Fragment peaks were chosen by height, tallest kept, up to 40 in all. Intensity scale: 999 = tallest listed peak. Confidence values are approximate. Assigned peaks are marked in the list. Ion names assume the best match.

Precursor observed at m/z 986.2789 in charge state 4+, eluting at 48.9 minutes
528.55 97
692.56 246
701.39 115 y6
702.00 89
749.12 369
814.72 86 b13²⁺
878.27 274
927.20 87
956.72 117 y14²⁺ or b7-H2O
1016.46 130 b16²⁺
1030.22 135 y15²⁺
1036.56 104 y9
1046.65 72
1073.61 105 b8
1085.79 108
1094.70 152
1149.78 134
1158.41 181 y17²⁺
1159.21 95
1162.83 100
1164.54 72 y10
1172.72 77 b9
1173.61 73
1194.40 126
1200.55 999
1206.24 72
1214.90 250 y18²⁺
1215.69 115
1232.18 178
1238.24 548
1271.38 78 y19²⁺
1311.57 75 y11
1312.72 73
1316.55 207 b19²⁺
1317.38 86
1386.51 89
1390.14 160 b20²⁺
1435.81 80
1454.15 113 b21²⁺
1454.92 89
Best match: (tmt)-TVQDLTSVVQTLLQQM(ox)QDK(tmt)FQTM(ox)SDQIIGR
Confidence: 90%
Other possibilities: -
Modifications: a TMT 6/10/11-plex tag on the N-terminus, oxidation on M16, a TMT 6/10/11-plex tag on K19 and oxidation on M23
Elemental formula: C163[13C]8H287N43[15N]2O56S2
Error: +5.6 ppm
Intensity explained: 32%
Cleavages seen: 11 of 29
Residues the ladder does not order: T1-V8, Q10-T11, Q17-K19, T22-S24, D25-R30

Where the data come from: The sample analysed here came from Homo sapiens. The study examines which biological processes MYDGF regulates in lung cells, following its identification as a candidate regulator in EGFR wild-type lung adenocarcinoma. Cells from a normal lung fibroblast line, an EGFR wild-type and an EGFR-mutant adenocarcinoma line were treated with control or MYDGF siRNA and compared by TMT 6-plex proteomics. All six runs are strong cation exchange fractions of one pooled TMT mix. Proteolytic enzyme: trypsin. Measured on Orbitrap Fusion Lumos (CID). Low-resolution MS/MS; allow 0.5 m/z on fragment masses.